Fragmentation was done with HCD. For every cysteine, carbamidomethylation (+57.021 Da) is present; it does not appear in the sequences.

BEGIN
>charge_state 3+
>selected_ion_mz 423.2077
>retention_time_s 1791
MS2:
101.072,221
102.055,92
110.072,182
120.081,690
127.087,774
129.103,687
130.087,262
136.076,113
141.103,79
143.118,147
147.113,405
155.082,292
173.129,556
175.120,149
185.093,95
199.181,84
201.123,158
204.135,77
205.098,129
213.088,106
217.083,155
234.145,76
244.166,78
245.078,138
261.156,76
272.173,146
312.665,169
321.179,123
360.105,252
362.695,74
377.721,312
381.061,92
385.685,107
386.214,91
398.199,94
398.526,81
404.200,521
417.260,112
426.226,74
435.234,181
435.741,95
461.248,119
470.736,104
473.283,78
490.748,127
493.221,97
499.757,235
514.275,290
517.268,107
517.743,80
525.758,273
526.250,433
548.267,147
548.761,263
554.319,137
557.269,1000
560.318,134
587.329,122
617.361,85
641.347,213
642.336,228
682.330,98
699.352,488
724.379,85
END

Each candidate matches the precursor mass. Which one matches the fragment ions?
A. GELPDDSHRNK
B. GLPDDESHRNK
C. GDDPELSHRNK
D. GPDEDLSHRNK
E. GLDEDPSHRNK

D, i.e. GPDEDLSHRNK.

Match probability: 99%
Interpreted peaks:
557.269 → y9++
127.087 → a2
129.103 → y1-H2O
404.200 → y10+++
147.113 → y1
377.721 → y6++
155.082 → b2
548.761 → y9-NH3++
130.087 → y1-NH3
360.105 → internal-DED
499.757 → y8++
641.347 → y5
110.072 → Imm-H
435.234 → y7++
312.665 → y5-NH3++
548.267 → y9-H2O++
554.319 → y4
490.748 → y8-H2O++
321.179 → y5++
417.260 → y3
102.055 → Imm-E
261.156 → y2
426.226 → y7-H2O++